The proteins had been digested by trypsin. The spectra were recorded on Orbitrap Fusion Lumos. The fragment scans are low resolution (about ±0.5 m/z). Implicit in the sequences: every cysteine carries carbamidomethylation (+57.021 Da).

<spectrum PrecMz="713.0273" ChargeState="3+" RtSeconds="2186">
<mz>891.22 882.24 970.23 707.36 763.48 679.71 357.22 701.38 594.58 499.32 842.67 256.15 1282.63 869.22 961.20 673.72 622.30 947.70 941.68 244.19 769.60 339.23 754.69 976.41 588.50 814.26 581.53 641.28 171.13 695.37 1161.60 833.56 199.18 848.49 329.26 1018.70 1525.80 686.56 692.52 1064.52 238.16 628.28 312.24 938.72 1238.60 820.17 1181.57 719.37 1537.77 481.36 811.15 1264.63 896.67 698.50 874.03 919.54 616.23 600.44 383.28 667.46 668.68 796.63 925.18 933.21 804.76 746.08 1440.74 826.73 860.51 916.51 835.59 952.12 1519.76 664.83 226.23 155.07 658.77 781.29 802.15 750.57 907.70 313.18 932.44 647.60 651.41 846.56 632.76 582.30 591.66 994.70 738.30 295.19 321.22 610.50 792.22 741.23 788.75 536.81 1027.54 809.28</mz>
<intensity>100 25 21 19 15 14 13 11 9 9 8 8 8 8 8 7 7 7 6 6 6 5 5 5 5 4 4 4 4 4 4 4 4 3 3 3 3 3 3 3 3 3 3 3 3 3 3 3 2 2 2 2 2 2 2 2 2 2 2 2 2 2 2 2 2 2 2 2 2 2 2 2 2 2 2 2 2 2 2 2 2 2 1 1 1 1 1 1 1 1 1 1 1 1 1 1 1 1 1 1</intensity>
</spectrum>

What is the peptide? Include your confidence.
1. TPGTPGTPSYSRTPHTPGTPK (confidence 99%)

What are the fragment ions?
244.19 [y2] | 499.32 [y5] | 600.44 [y6] | 1525.80 [y14] | 763.48 [y14++] | 842.67 [y16++] | 891.22 [y17++] | 594.58 [y17+++] | 941.68 [y18++] | 970.23 [y19++] | 1018.70 [y20++] | 679.71 [y20+++] | 199.18 [b2] | 256.15 [b3] | 357.22 [b4] | 1537.77 [b15] | 769.60 [b15++] | 820.17 [b16++] | 947.70 [b19++] | 481.36 [y5-H2O] | 719.37 [y7-H2O] | 882.24 [y17-H2O++] | 238.16 [b3-H2O] | 339.23 [b4-H2O] | 171.13 [a2] | 707.36 [precursor-H2O+++]

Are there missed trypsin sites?
The enzyme failed to cut after R12, giving a count of 1.

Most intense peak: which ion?
The identity of the m/z 891.22 peak is y17++: the last 17 residues (PGTPSYSRTPHTPGTPK), charge 2+.